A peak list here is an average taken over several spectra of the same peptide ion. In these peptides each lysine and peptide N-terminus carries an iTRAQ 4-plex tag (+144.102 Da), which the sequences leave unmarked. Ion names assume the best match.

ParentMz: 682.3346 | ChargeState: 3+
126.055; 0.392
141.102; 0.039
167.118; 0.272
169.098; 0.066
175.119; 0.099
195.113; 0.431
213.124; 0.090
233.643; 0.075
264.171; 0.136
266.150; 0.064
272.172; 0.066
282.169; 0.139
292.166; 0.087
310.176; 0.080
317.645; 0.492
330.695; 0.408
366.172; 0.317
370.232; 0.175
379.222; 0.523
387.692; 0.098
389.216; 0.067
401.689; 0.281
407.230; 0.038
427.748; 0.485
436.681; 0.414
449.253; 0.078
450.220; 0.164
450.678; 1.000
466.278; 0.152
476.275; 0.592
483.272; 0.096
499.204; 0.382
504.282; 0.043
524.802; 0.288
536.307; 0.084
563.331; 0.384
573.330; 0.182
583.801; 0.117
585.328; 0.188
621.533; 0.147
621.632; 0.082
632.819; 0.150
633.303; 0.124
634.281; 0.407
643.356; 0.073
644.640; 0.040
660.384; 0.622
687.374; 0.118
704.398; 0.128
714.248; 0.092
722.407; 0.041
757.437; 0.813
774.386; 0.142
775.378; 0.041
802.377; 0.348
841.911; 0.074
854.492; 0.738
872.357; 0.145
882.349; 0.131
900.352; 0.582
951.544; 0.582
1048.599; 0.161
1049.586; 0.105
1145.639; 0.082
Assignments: 175.119: y1, 272.172: y2, 466.278: y4, 233.643: y4^2, 563.331: y5, 282.169: y5^2, 660.384: y6, 330.695: y6^2, 757.437: y7, 379.222: y7^2, 854.492: y8, 427.748: y8^2, 951.544: y9, 476.275: y9^2, 1048.599: y10, 524.802: y10^2, 1145.639: y11, 573.330: y11^2, 900.352: b6, 450.678: b6^2, 499.204: b7^2, 449.253: y4-NH3, 643.356: y6-NH3, 370.232: b2-H3PO4, 634.281: b4-H3PO4, 714.248: b4-H2O, 317.645: b4-H3PO4^2, 366.172: b5-H3PO4^2, 802.377: b6-H3PO4, 401.689: b6-H3PO4^2, 450.220: b7-H3PO4^2, 872.357: a6, 141.102: int PA-CO, 167.118: int PP-CO, 169.098: int PA, 195.113: int PP, 266.150: int PAP, 292.166: int PPP, 389.216: int PPPP, 1049.586: y10 13C
Hits: {"RS[Phospho]PS[Phospho]PAPPPPPPPPPPR": "99%"}
Modified residues: phosphorylation on S2 and phosphorylation on S4
Chemical formula: C85[13C]3H139N24[15N]O27P2
Intensity explained: 80%
Source protein: Serine/arginine repetitive matrix protein 1 (Srrm1, Q52KI8)
Protein positions: 571-587
Taxon: Mus musculus

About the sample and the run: Taxonomy: Mus musculus. Note that fragmentation was by HCD.